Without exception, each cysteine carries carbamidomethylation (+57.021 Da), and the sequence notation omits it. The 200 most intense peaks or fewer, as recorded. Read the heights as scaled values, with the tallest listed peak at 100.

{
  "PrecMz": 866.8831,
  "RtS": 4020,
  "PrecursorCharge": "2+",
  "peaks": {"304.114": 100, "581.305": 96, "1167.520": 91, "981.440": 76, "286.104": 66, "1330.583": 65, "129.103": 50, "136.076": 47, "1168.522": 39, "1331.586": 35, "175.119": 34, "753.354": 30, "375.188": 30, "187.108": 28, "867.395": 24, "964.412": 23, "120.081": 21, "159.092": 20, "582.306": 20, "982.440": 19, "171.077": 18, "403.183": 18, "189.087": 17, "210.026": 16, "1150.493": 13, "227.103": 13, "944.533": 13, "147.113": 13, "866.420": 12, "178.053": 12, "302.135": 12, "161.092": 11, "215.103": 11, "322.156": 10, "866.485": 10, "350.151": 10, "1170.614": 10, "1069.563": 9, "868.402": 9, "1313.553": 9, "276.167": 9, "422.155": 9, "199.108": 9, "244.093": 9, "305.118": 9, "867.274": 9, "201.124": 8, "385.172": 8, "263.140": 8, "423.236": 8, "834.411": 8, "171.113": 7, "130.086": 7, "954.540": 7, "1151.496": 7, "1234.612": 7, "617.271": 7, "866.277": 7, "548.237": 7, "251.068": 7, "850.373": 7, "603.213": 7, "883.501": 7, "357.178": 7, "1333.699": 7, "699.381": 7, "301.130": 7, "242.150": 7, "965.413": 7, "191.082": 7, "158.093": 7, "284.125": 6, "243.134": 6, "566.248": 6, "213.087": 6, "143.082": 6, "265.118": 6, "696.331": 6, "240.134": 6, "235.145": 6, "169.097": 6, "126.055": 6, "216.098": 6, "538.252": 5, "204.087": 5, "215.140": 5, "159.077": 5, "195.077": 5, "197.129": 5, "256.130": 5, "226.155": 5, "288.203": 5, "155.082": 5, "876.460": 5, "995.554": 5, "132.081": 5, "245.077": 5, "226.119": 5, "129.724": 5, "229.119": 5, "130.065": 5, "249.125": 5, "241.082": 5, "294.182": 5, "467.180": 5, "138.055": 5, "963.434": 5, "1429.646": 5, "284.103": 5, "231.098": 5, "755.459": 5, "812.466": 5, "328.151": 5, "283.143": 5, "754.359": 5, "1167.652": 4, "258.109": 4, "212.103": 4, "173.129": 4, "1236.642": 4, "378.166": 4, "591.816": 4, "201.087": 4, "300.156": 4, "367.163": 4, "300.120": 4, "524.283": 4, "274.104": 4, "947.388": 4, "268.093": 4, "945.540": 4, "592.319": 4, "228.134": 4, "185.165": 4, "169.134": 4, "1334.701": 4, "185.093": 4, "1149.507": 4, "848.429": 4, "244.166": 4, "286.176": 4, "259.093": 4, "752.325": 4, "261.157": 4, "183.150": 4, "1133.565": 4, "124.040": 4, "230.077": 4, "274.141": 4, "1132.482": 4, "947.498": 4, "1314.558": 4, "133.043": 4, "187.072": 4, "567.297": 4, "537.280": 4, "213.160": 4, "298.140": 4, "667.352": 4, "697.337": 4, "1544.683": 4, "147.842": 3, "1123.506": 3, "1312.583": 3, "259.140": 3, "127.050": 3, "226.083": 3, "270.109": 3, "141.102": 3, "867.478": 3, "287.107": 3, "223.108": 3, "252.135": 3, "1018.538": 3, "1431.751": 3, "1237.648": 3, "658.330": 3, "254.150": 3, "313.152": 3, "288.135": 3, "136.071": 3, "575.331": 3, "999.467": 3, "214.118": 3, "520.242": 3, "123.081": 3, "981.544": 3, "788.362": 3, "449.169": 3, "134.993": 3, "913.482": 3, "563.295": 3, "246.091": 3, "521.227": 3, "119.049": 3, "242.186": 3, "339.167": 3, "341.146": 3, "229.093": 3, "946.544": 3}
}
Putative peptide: TSDVYWNNGDGTFTR - 99%
Modifications: none
Formula: C75H105N21O27
Monoisotopic mass: 1731.7489 Da
Explained intensity: 60%
Backbone bonds with an ion: 12 of 14
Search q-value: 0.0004
Precursor neutral mass: 1731.752 Da
Order not fixed by the main ion series: T1-S2
Matched peaks:
  175.119 y1+
  276.167 y2+
  423.236 y3+
  524.283 y4+
  581.305 y5+
  696.331 y6+
  753.354 y7+
  981.440 y9+
  1167.520 y10+
  1330.583 y11+
  1429.646 y12+
  1544.683 y13+
  189.087 b2+
  304.114 b3+
  403.183 b4+
  566.248 b5+
  752.325 b6+
  158.093 y1-NH3+
  259.140 y2-NH3+
  563.295 y5-H2O+
  850.373 y8-NH3+
  963.434 y9-H2O+
  964.412 y9-NH3+
  1149.507 y10-H2O+
  1150.493 y10-NH3+
  1312.583 y11-H2O+
  1313.553 y11-NH3+
  171.077 b2-H2O+
  286.104 b3-H2O+
  385.172 b4-H2O+
  548.237 b5-H2O+
  161.092 a2+
  375.188 a4+
  538.252 a5+
  159.077 int(GT)
  187.108 int(DV-CO)
  215.103 int(DV)
  229.093 int(NN)
  230.077 int(GDG)
  235.145 int(VY-CO)
  249.125 int(TF)
  263.140 int(VY)
  274.104 int(DGT)
  284.125 int(SDV-H2O)
  301.130 int(WN)
  302.135 int(SDV)
  322.156 int(YW-CO)
  350.151 int(YW)
  378.166 int(DVY)
  120.081 Imm-F
  136.076 Imm-Y
  159.092 Imm-W
  287.107 b3-H2O+ iso1
  305.118 b3+ iso1
  582.306 y5+ iso1
  697.337 y6+ iso1
  754.359 y7+ iso1
  965.413 y9-NH3+ iso1
  982.440 y9+ iso1
  1151.496 y10-NH3+ iso1
  1168.522 y10+ iso1
  1314.558 y11-NH3+ iso1
  1331.586 y11+ iso1

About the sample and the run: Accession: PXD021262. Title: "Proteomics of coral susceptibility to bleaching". Experimental condition: organism: Montipora capitata; material: coral tissue and skeletal matrix. The enzyme used for digestion was trypsin. Instrument used: Q Exactive. Fragmentation used: HCD.